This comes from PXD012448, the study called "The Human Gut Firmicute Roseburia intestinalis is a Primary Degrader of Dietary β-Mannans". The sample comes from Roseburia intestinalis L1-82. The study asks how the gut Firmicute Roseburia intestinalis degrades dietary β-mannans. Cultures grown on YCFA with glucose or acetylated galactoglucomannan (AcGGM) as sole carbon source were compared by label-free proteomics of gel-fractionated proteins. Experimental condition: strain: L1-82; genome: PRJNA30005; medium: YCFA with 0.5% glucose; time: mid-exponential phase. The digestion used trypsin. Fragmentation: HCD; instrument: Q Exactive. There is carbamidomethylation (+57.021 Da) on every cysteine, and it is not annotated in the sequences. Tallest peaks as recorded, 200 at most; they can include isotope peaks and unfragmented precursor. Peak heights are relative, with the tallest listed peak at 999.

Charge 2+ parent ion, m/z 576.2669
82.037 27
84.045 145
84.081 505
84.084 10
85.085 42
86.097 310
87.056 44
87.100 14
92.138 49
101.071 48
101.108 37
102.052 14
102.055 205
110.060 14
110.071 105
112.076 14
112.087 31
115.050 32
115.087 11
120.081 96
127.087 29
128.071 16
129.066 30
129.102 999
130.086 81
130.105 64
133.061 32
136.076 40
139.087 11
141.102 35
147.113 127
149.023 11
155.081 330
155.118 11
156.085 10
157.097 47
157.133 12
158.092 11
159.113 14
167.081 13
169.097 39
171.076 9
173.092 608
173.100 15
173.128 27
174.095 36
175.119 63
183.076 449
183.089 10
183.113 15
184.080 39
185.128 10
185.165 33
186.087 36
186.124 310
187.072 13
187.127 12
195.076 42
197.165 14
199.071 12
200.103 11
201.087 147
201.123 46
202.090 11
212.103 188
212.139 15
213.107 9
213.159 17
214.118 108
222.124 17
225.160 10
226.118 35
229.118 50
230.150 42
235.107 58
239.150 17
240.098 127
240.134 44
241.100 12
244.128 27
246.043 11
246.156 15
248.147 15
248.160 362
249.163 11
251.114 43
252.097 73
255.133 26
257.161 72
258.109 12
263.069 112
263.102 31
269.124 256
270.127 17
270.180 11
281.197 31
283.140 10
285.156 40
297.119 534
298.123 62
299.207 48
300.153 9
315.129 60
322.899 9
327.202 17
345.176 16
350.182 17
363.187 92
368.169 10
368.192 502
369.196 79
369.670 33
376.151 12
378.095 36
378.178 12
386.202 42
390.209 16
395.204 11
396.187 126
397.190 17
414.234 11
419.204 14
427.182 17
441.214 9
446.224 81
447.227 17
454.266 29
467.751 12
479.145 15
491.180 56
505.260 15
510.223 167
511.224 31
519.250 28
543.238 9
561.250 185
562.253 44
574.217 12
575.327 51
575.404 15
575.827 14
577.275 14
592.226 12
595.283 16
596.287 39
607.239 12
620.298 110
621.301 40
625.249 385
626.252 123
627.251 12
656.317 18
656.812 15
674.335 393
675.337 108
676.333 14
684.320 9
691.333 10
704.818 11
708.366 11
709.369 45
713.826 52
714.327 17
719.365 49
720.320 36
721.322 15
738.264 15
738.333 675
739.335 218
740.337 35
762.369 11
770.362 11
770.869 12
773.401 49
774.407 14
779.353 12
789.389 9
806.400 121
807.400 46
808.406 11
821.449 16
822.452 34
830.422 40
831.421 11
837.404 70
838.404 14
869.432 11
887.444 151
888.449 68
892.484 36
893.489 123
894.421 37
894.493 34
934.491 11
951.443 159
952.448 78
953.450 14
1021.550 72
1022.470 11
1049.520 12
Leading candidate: EAGGVLDM[+15.9949]DTK
Probability correct: 99%
Modifications: oxidation on M8; Chemical formula: C46H78N12O20S; Theoretical neutral mass: 1150.5176 Da; Explained intensity: 67%; Bonds covered: 9 of 10; Protein: Formate acetyltransferase (pflB, C7G8N9); Protein's organism: Roseburia intestinalis; Measured neutral mass: 1150.519 Da
Identified fragments: y1 147.113, y2 248.160, y3 363.187, y4 510.223, y5 625.249, y6 738.333, y6++ 369.670, y7 837.404, y7++ 419.204, y8 894.421, y9 951.443, b2 201.087, b3 258.109, b4 315.129, y1-H2O 129.102, y1-NH3 130.086, y2-H2O 230.150, y3-H2O 345.176, y4-CH4SO 446.224, y5-CH4SO 561.250, y5-H2O 607.239, y6-CH4SO 674.335, y6-H2O 720.320, y7-CH4SO 773.401, y8-CH4SO 830.422, y9-CH4SO 887.444, b2-H2O 183.076, b3-H2O 240.098, b4-H2O 297.119, b5-H2O 396.187, a1 102.055, a2 173.092, internal GG-CO 87.056, internal AG-CO 101.071, internal GG 115.050, internal AG 129.066, internal GV 157.097, internal VL-CO 185.165, internal AGG 186.087, internal LD-CO 201.123, internal VL 213.159, internal GGV 214.118, internal LD 229.118, internal DM[+15.9949] 263.069, internal GVL 270.180, internal AGGV 285.156, internal GGVL 327.202, internal LDM[+15.9949] 376.151, internal DM[+15.9949]D 378.095, internal DM[+15.9949]DT 479.145, internal LDM[+15.9949]D 491.180, imm. E-H2O 84.045, imm. K-NH3 84.081, imm. L/I 86.097, imm. K 101.108, imm. K-NH3 iso1 85.085, imm. L/I iso1 87.100, y1-H2O iso1 130.105, a2 iso1 174.095, b2-H2O iso1 184.080, b2 iso1 202.090, b3-H2O iso1 241.100, y2 iso1 249.163, b4-H2O iso1 298.123, b5-H2O iso1 397.190, y4-CH4SO iso1 447.227, y4 iso1 511.224, y5-CH4SO iso1 562.253, y5 iso1 626.252, y5 iso2 627.251, y6-CH4SO iso1 675.337, y6-H2O iso1 721.322, y6 iso1 739.335, y6 iso2 740.337, y7-CH4SO iso1 774.407, y8-CH4SO iso1 831.421, y7 iso1 838.404, y9-CH4SO iso1 888.449, y9 iso1 952.448, y9 iso2 953.450